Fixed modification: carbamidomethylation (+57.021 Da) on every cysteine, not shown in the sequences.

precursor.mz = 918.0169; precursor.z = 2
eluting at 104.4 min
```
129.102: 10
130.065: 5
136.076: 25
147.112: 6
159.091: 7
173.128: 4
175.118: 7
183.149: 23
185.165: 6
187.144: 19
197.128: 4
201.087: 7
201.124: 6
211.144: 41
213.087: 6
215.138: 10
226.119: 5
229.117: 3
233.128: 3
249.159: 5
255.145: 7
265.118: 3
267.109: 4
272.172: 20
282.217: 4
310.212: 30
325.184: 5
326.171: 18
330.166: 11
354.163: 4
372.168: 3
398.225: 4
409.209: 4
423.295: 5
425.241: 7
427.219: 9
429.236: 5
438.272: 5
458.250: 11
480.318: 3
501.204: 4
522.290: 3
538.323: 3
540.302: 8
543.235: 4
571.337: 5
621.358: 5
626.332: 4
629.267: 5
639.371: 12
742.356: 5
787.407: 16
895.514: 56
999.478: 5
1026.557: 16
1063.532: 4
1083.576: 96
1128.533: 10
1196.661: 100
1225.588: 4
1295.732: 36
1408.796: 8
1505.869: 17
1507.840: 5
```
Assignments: 175.118 is y1, 272.172 is y2, 458.250 is y3, 571.337 is y4, 895.514 is y7, 1026.557 is y8, 1083.576 is y9, 1196.661 is y10, 1295.732 is y11, 1505.869 is y13, 215.138 is b2, 330.166 is b3, 427.219 is b4, 540.302 is b5, 639.371 is b6, 255.145 is y2-17, 197.128 is b2-18, 409.209 is b4-18, 522.290 is b5-18, 621.358 is b6-18, 187.144 is a2, 183.149 is int(PL-28), 201.124 is int(LD-28), 211.144 is int(PL), 213.087 is int(DP), 226.119 is int(PQ), 229.117 is int(LD), 310.212 is int(PLV), 325.184 is int(PQV), 326.171 is int(LDP), 423.295 is int(PLVI), 425.241 is int(DPLV), 438.272 is int(PQVL), 480.318 is int(PLVIG), 159.091 is immonium W
Interpretation: TLDPLVIGMPQVLWPR (confident, 99%)
PTMs: none
Explained intensity: 78%
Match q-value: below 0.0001
Measured neutral mass: 1834.019 Da
Residues whose order the peaks leave open: T1-L2, P10-V12

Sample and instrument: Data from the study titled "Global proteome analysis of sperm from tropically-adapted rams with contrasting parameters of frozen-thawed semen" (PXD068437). Sample from Ovis aries. For digestion, trypsin was used. The instrument was Q Exactive Plus.